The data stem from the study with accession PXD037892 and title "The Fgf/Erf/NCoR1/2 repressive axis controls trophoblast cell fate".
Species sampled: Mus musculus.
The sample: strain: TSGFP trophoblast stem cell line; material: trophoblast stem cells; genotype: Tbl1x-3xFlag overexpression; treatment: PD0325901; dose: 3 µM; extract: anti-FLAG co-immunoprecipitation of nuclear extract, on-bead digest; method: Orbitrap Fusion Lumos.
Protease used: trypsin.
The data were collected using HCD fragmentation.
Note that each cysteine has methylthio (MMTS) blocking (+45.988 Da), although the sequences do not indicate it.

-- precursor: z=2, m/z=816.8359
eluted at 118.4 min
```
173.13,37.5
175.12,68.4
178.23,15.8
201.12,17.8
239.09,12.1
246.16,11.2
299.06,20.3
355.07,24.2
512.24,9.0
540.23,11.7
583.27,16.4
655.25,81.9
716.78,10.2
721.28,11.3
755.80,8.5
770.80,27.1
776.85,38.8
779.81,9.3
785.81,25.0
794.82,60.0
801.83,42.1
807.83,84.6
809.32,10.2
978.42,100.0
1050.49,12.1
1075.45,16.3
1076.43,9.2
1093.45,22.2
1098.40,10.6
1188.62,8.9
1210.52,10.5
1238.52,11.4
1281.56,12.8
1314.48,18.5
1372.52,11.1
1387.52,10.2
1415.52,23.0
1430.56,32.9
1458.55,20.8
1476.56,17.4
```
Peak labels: y1 175.12 | y2 246.16 | y5 721.28 | y8 978.42 | y9 1093.45 | y12^2 716.78 | b2 201.12 | b5 540.23 | b6 655.25 | b10 1075.45 | b11 1238.52 | b12 1387.52 | b13 1458.55 | y11-NH3 1314.48 | y12-NH3 1415.52 | a2 173.13 | a5 512.24 | a11 1210.52 | a13 1430.56 | precursor-H2O^2 807.83
Peptide call: SLTSEDSAVYYCAR with a sodium ion in place of a proton (+21.982 Da) (unlocalised) - strong